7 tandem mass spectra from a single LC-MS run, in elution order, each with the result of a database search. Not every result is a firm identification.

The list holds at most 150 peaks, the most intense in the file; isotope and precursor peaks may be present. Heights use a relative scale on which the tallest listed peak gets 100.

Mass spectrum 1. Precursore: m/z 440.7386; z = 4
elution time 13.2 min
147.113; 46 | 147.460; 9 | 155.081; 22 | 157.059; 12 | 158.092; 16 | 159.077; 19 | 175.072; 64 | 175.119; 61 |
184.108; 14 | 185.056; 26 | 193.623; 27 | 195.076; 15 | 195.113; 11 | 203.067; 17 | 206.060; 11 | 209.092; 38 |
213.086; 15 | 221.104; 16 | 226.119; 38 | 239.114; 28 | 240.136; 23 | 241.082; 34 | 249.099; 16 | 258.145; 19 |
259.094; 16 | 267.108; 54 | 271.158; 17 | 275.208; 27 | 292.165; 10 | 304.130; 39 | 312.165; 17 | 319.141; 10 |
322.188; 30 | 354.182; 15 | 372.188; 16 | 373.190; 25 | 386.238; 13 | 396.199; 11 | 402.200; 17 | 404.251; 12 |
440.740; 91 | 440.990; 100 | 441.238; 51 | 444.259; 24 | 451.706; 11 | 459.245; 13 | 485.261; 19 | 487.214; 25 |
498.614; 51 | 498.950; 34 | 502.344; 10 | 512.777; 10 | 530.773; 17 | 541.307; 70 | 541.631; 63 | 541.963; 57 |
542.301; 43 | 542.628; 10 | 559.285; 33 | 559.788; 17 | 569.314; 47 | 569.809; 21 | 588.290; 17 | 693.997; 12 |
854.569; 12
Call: HESLRPAGQSRPPTAR
Match confidence: 90%
Other candidates: nothing close
Explained intensity: 50%; Organism: Bos taurus
Peaks accounted for: 158.092 (y1-NH3), 175.119 (y1), 226.119 (int. PAG), 239.114 (a2), 249.099 (b2-H2O), 267.108 (b2), 271.158 (y5++), 312.165 (b5++), 440.740 (precursor++++), 440.990 (precursor++++ isotope), 441.238 (precursor++++ 2nd isotope), 444.259 (y4), 485.261 (y9++), 498.614 (y14+++), 498.950 (y14+++ isotope), 541.307 (y5), 541.631 (y15+++), 541.963 (y15+++ isotope), 542.301 (y15+++ 2nd isotope), 569.314 (y11++)

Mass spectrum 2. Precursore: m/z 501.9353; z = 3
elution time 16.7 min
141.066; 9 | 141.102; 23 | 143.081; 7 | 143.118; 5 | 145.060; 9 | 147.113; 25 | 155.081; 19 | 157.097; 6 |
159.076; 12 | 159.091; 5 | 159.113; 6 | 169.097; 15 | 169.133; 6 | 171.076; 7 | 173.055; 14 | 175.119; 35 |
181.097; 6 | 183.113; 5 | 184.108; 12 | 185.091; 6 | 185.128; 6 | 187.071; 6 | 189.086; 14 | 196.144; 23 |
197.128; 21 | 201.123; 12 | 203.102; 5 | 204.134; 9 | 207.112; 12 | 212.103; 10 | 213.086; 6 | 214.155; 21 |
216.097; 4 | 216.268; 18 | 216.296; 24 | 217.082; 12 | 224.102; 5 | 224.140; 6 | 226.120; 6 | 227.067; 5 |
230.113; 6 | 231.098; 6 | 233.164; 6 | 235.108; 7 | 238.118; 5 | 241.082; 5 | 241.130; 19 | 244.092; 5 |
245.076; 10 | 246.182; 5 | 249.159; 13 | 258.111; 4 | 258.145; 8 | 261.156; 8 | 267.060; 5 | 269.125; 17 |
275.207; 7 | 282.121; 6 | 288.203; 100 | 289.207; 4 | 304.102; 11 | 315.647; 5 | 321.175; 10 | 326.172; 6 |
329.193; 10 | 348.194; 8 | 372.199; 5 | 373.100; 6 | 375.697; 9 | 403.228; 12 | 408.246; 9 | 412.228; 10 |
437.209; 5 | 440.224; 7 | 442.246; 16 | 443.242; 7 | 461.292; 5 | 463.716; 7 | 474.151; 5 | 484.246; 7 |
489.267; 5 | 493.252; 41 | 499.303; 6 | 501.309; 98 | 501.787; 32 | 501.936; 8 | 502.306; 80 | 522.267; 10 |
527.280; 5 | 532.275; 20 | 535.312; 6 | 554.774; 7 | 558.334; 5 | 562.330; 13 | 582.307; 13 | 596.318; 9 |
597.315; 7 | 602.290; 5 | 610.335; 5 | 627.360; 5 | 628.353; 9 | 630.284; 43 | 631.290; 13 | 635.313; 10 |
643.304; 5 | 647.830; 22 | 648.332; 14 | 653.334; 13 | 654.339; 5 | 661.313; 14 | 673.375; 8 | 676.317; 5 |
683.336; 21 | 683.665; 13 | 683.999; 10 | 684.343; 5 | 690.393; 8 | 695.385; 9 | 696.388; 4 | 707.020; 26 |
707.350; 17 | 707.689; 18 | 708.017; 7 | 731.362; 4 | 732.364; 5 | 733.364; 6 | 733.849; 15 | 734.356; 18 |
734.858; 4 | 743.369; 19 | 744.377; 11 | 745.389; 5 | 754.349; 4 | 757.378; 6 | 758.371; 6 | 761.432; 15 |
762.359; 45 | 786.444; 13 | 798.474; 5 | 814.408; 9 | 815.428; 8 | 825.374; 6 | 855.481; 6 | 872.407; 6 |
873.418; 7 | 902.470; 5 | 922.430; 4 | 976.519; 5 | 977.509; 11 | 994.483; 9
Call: TRNEELAQTWKK
Match confidence: 90%
Other candidates: nothing close
Explained intensity: 13%; Organism: Bos taurus
Peaks accounted for: 147.113 (y1), 159.091 (W immonium), 241.130 (b2-NH3), 275.207 (y2), 315.647 (b5++), 372.199 (b3), 461.292 (y3), 501.936 (precursor+++), 522.267 (b9++), 562.330 (y4), 602.290 (a5), 630.284 (b5), 631.290 (b5 isotope), 673.375 (y5-NH3), 690.393 (y5), 743.369 (b6), 744.377 (b6 isotope), 761.432 (y6), 814.408 (b7)

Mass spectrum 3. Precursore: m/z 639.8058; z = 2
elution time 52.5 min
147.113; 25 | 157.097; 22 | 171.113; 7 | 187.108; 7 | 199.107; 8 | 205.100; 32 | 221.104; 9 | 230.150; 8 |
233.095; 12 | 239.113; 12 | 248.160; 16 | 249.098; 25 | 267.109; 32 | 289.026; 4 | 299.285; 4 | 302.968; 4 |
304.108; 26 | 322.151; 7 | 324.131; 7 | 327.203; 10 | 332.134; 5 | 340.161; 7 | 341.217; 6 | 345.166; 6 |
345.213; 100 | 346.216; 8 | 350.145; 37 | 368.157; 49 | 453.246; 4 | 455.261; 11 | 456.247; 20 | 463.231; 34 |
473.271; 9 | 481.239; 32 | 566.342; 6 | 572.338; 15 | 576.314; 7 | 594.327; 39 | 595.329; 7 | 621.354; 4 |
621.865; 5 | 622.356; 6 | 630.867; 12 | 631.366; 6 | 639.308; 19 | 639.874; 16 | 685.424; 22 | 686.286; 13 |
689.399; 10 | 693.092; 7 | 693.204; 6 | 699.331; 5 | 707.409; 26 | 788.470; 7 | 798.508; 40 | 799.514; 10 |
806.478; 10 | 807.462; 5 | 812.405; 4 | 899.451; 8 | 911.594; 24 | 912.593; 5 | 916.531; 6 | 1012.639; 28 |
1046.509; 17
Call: TMFSLNSYSTK
Match confidence: 90%
Other candidates: nothing close
Explained intensity: 13%; Organism: Bos taurus
Peaks accounted for: 147.113 (y1), 205.100 (a2), 230.150 (y2-H2O), 233.095 (b2), 248.160 (y2), 699.331 (y6), 812.405 (y7), 899.451 (y8), 1046.509 (y9)

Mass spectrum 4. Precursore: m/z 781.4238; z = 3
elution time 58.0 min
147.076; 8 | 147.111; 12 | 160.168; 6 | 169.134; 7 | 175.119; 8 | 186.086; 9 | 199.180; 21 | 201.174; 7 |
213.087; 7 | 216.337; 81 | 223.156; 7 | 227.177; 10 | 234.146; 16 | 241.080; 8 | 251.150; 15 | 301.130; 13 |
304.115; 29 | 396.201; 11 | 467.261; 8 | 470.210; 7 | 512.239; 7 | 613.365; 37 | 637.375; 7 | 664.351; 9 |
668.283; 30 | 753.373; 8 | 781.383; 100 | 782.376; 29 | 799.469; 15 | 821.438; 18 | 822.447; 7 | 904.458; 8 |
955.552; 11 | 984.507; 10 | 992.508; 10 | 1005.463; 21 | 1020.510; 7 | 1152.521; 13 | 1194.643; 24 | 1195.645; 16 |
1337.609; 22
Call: HYLHIIENKPLYPVIYDSK
Match confidence: 99%
Other candidates: nothing close
Explained intensity: 21%; Organism: Bos taurus
Peaks accounted for: 147.111 (y1), 234.146 (y2), 301.130 (b2), 396.201 (b3-H2O), 512.239 (y4), 664.351 (b5), 821.438 (y7), 822.447 (y7 isotope), 984.507 (y8), 1020.510 (b8), 1194.643 (y10), 1195.645 (y10 isotope)

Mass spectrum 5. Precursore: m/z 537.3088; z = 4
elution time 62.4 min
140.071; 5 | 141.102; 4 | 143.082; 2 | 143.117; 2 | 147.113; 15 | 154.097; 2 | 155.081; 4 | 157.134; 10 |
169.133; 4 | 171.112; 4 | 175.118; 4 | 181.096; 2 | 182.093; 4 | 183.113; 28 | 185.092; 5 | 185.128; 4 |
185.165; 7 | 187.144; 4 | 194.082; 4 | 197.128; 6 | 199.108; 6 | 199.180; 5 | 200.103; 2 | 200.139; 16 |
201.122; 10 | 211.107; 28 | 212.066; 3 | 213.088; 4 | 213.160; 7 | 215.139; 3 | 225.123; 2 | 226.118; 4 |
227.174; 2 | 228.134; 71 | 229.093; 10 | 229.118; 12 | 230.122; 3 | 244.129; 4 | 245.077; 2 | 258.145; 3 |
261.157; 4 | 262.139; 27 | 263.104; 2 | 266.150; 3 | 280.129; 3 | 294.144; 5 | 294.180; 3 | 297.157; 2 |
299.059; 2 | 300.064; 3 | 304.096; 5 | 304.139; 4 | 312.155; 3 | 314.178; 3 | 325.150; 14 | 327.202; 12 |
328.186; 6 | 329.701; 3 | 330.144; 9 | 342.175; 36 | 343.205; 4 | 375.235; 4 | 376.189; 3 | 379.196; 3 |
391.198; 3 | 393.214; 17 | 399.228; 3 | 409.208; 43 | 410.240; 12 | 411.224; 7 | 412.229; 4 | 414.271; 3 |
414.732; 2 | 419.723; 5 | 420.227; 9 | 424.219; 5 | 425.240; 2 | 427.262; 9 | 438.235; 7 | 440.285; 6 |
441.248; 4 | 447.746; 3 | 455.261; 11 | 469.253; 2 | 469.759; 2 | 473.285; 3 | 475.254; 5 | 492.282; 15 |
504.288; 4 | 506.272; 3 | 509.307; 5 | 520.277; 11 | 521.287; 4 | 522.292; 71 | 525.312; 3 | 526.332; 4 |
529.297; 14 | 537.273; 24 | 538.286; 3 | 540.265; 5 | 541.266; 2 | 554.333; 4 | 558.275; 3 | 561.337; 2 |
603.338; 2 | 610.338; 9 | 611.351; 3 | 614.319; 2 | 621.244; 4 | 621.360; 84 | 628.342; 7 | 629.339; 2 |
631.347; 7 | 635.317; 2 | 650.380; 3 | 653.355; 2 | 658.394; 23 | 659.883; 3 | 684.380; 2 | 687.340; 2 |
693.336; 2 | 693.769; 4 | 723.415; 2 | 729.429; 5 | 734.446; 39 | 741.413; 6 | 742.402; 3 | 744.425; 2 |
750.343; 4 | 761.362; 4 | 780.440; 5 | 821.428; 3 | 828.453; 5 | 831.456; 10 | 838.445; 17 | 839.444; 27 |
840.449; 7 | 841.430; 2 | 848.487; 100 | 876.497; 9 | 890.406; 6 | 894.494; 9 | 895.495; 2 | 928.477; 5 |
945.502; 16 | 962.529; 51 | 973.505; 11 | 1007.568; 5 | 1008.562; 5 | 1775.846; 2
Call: LREQTLSPTIINGLHNIAR
Match confidence: 90%
Other candidates: nothing close
Explained intensity: 6%; Organism: Bos taurus
Peaks accounted for: 175.118 (y1), 297.157 (y5-NH3++), 399.228 (b3), 414.732 (b7++), 447.746 (y8++), 473.285 (y4), 504.288 (y9++), 610.338 (y5), 611.351 (y11++), 628.342 (b5), 659.883 (y12++), 723.415 (y6), 741.413 (b6), 780.440 (y7), 828.453 (b7), 894.494 (y8), 895.495 (y8 isotope), 1007.568 (y9)

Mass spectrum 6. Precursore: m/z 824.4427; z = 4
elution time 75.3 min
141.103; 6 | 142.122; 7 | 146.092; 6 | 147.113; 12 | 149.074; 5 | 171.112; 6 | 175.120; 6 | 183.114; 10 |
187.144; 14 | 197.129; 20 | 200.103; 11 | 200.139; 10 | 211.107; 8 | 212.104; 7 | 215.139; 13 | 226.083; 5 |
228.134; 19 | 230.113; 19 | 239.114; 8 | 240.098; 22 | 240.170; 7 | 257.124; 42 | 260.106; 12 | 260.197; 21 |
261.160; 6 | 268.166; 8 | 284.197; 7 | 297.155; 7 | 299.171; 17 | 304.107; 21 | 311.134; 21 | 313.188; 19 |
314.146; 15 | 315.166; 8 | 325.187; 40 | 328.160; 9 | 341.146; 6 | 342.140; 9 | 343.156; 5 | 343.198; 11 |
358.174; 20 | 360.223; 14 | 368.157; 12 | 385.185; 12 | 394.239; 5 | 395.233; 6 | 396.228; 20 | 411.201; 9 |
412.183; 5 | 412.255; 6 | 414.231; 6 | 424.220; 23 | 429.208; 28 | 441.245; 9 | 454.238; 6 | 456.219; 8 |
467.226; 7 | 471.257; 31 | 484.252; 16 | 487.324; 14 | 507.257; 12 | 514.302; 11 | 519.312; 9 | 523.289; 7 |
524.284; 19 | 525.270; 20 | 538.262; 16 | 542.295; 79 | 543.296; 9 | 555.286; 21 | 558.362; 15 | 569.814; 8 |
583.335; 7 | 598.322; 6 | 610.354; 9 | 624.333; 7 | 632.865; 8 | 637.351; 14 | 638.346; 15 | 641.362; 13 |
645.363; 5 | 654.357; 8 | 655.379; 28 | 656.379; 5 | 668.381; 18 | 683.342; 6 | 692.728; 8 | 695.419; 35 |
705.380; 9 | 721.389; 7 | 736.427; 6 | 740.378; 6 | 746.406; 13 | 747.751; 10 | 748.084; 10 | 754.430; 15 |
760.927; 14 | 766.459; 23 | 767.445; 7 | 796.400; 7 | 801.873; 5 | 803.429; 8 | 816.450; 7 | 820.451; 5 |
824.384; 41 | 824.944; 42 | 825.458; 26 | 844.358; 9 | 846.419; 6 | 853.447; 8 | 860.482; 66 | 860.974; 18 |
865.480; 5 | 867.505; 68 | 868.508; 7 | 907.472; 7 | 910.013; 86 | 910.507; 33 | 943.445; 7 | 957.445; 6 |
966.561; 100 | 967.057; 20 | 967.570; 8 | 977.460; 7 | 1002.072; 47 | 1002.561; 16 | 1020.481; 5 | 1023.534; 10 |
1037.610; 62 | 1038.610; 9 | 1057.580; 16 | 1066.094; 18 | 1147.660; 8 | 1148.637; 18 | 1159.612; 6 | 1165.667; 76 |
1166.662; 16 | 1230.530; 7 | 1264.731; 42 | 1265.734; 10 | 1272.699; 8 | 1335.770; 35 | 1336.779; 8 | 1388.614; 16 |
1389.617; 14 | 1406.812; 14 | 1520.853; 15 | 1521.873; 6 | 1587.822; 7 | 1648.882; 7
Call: LNSVQSSERPLFLVHPIEGSTTVFHSLATK
Match confidence: 60%
Other candidates: nothing close
Peaks accounted for: 147.113 (y1), 200.139 (a2), 211.107 (b2-NH3), 228.134 (b2), 297.155 (b3-H2O), 315.166 (b3), 396.228 (b4-H2O), 414.231 (b4), 514.302 (a5), 519.312 (y5), 524.284 (b5-H2O), 525.270 (b5-NH3), 542.295 (b5), 543.296 (b5 isotope), 860.482 (y23+++), 1587.822 (y15)
Further peaks fit a co-eluting peptide: ITQQAIVAQNAAVQAVTAHANILK, charge 3, m/z 825.13; its peaks: 215.139 (b2), 260.197 (y2), 343.198 (b3), 471.257 (b4), 487.324 (y4), 558.362 (y5), 655.379 (b6), 695.419 (y6), 766.459 (y7), 867.505 (y8), 1037.610 (y10), 1165.667 (y11), 1264.731 (y12), 1335.770 (y13), 1406.812 (y14), 1520.853 (y15)

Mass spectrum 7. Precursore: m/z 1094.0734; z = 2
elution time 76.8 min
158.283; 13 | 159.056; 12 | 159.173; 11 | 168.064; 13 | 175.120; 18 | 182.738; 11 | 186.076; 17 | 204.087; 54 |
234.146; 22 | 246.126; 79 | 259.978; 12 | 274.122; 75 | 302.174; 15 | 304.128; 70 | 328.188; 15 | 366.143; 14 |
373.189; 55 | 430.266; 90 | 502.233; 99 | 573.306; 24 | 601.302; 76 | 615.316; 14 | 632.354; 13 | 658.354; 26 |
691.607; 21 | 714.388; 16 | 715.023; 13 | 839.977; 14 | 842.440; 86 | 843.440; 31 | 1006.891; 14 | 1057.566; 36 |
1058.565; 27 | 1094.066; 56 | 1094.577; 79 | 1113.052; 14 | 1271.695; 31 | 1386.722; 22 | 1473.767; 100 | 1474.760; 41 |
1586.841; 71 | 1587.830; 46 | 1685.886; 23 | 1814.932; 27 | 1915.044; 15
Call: C(+57.02)IVEVISDTLSKPSPMPVSK
Match confidence: 99%
Other candidates: nothing close
Explained intensity: 69%; Organism: Bos taurus
Peaks accounted for: 234.146 (y2), 246.126 (a2), 274.122 (b2), 328.188 (int. VEV), 373.189 (b3), 430.266 (y4), 502.233 (b4), 573.306 (a5), 601.302 (b5), 658.354 (y6), 714.388 (b6), 842.440 (y8), 843.440 (y8 isotope), 1057.566 (y10), 1058.565 (y10 isotope), 1094.066 (precursor++), 1271.695 (y12), 1386.722 (y13), 1473.767 (y14), 1474.760 (y14 isotope), 1586.841 (y15), 1685.886 (y16), 1814.932 (y17)

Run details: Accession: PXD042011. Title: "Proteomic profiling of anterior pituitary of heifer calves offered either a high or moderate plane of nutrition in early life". The sample analysed here came from Bos taurus. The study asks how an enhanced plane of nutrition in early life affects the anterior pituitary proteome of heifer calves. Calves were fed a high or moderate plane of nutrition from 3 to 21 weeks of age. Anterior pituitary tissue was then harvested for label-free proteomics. Sample details: material: anterior pituitary; time: 21 weeks of age. The proteins were cleaved with trypsin. Instrument and fragmentation method: Q Exactive HF, HCD.